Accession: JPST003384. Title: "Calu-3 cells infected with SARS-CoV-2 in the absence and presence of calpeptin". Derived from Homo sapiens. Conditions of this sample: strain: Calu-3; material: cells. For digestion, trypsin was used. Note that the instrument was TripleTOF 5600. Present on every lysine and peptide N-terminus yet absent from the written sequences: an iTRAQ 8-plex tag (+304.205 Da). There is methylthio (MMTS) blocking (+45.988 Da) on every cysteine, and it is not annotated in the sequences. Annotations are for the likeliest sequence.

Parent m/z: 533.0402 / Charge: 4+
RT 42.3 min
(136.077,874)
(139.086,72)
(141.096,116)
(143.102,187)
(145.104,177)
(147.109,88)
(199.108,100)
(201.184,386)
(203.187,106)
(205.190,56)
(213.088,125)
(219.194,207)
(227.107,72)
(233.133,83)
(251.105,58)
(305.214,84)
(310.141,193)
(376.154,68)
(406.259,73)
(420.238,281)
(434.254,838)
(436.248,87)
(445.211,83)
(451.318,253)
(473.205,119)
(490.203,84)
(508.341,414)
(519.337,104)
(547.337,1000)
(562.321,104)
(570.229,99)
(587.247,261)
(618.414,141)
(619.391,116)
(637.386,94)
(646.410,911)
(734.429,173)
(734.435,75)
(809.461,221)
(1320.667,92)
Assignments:
451.318 → y1 +K
508.341 → y2 +G
637.386 → y3 +E
734.435 → y4 +P
1320.667 → y9
434.254 → b1 +E
547.337 → b2 +L
646.410 → b3 +V
809.461 → b4 +Y
406.259 → a1
519.337 → a2
618.414 → a3
213.088 → internal-PD
310.141 → internal-PPD
473.205 → internal-YPPD
587.247 → internal-PPDYN
136.077 → Imm-Y
305.214 → intact tag
Assignment: ELVYPPDYNPEGK
Certainty: 0.99
Alternative assignments: -
Chemical formula: C84[13C]14H149N21[15N]2O29; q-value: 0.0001; From protein: X-ray repair cross-complementing protein 6 (XRCC6, P12956); Location: 527-539; Taxon: Homo sapiens; Precursor neutral mass: 2128.132 Da